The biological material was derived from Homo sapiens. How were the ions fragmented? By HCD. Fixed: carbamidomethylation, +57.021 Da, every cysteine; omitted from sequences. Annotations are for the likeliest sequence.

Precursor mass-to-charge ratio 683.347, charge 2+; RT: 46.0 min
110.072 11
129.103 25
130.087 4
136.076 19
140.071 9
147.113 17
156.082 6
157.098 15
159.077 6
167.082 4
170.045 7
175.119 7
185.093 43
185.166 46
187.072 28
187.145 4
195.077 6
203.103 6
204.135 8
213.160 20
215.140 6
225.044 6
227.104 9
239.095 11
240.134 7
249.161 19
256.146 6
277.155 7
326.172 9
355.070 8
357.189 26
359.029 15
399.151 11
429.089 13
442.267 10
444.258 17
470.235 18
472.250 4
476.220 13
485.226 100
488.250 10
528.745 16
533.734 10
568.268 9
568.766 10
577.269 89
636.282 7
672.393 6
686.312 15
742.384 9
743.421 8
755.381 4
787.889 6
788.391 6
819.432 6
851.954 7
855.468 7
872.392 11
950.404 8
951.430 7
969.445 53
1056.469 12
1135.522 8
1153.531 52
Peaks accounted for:
147.113 y1
204.135 y2
470.235 y4
686.312 y6
872.392 y7
969.445 y8
485.226 y8++
1056.469 y9
528.745 y9++
1153.531 y10
577.269 y10++
213.160 b2
129.103 y1-H2O
130.087 y1-NH3
951.430 y8-H2O
476.220 y8-H2O++
1135.522 y10-H2O
568.268 y10-H2O++
185.166 a2
157.098 PS-CO internal
159.077 EG-CO internal
167.082 PS-H2O internal
185.093 PS internal
187.072 EG internal
110.072 imm H
568.766 y10-H2O++ iso1
Match: IVPSPWTDHEGK - high, 99%
Formula: C62H92N16O19
Calculated monoisotopic mass: 1364.6725 Da
Share of listed intensity explained: 65%
Backbone bonds with an ion: 8 of 11